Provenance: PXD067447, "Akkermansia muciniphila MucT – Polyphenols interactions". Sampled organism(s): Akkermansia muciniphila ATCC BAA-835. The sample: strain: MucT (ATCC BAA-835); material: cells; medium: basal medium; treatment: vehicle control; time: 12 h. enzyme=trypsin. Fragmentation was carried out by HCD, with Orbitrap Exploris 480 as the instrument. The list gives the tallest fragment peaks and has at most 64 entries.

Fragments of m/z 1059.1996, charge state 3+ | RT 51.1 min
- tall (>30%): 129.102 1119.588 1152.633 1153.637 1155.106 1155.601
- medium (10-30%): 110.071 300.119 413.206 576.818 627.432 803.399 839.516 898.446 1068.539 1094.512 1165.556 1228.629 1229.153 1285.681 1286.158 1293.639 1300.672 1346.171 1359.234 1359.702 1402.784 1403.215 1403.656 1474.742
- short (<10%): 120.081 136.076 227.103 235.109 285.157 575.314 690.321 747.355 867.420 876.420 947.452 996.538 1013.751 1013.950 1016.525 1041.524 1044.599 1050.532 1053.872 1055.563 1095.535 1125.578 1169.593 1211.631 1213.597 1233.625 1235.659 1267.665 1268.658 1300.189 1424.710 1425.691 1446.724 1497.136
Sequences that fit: {"GAVGSSFNFAPALYQKLMKAFAEGDVETAR": "good"}
Mods: none; Formula: C143H219N37O43S; Calculated mass: 3174.5808 Da; Matched intensity: 32%; Bonds covered: 15 of 29; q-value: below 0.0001; From protein: Dihydrodipicolinate synthetase (Amuc_1946, B2UNP3); Location: 210-239
Ion assignments:
575.314 → y5+
747.355 → y7+
876.420 → y8+
947.452 → y9+
1094.512 → y10+
1165.556 → y11+
1293.639 → y12+
1424.710 → y13+
1119.588 → y20++
1155.106 → y21++
1228.629 → y22++
1285.681 → y23++
1474.742 → y27++
1016.525 → y28+++
285.157 → b4+
120.081 → Imm-F
136.076 → Imm-Y
1155.601 → y21++ isotope